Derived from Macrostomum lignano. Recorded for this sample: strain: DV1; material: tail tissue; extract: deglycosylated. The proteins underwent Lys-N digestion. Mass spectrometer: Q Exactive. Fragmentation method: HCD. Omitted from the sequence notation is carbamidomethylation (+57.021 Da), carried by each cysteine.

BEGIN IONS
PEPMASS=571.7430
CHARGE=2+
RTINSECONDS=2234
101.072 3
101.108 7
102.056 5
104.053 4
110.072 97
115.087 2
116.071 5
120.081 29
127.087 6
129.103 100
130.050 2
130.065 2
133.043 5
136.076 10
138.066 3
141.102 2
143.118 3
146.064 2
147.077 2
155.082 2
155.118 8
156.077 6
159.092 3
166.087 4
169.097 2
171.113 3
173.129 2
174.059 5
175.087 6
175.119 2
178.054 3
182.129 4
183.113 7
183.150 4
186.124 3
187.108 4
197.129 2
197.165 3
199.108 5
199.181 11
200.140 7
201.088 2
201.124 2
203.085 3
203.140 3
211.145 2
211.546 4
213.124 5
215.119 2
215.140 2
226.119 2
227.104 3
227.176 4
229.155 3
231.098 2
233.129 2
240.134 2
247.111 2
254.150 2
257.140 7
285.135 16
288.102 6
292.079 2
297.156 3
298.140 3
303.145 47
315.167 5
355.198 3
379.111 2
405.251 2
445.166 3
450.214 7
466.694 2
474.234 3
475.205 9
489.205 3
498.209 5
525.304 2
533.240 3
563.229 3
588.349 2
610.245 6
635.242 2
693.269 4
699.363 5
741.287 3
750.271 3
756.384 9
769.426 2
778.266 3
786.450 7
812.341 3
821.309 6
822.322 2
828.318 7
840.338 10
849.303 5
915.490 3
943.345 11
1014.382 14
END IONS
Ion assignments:
ion	m/z
a1	101.11
M immonium	104.05
H immonium	110.07
F immonium	120.08
C(cam) immonium	133.04
y1	166.09
b2-18	182.13
b2-17	183.11
b2	200.14
y2-18	285.14
int(MC)	292.08
b3-18	297.16
b3-17	298.14
y2	303.15
b3	315.17
int(SMC)	379.11
int(CFH)	445.17
y3	450.21
b8^2	489.21
b5	533.24
p-17^2	563.23
y4	610.25
b6	693.27
y5	741.29
a7	812.34
b7-18	822.32
y6	828.32
b7	840.34
y7	943.35
y8	1014.38
Candidates, best first:
1) KADSMCFHF, 0.99
PTMs: only the fixed ones
Precursor neutral mass: 1141.471 Da
Order not fixed by the main ion series: none